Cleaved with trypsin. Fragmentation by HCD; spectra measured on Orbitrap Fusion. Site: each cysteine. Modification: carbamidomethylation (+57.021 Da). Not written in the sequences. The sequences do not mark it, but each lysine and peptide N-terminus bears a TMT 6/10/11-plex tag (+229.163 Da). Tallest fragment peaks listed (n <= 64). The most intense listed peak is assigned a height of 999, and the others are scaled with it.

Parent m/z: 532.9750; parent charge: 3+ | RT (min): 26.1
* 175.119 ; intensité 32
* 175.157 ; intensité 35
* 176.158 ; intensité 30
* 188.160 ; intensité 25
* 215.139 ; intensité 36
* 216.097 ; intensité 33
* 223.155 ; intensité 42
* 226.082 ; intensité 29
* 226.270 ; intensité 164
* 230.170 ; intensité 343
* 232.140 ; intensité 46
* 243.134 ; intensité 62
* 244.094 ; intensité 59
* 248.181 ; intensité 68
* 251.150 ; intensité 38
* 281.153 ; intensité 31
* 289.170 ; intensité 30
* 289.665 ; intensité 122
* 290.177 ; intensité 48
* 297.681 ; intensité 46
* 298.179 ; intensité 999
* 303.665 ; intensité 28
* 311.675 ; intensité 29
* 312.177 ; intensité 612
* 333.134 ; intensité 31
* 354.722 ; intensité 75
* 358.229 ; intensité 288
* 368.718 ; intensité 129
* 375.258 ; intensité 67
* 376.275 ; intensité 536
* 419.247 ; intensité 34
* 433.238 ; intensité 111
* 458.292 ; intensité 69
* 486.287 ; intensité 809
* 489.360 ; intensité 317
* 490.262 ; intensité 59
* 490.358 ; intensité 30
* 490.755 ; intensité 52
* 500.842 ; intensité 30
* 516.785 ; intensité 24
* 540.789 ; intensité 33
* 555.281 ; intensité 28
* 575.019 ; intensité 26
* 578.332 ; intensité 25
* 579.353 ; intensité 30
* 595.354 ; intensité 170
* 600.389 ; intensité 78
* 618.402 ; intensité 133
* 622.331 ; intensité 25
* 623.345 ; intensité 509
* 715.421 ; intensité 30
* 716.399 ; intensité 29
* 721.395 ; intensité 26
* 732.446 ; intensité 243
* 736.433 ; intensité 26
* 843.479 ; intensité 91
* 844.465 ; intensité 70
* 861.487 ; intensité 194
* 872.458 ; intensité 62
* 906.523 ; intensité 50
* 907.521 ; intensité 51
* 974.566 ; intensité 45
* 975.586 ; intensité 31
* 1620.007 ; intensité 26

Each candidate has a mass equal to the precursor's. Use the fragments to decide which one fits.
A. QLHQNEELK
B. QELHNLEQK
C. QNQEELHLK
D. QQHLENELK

The answer is QQHLENELK, option D. Matches among the b and y ions: 8 for A, 2 for B, 3 for C and 14 for D.

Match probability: 0.99
Fragment ions:
internal LE-CO 215.139
internal EN-CO 216.097
internal HL-CO 223.155
internal EN-H2O 226.082
whole tag 230.170
internal LE 243.134
internal EN 244.094
internal HL 251.150
b3-NH3(2+) 303.665
b3(2+) 312.177
b1 358.229
b4(2+) 368.718
y1 376.275
b5(2+) 433.238
a2 458.292
b2 486.287
y2 489.360
b6(2+) 490.262
a3 595.354
y3-H2O 600.389
y3 618.402
b3 623.345
y4-NH3 715.421
y4 732.446
b4 736.433
y5-H2O 843.479
y5-NH3 844.465
y5 861.487
y6 974.566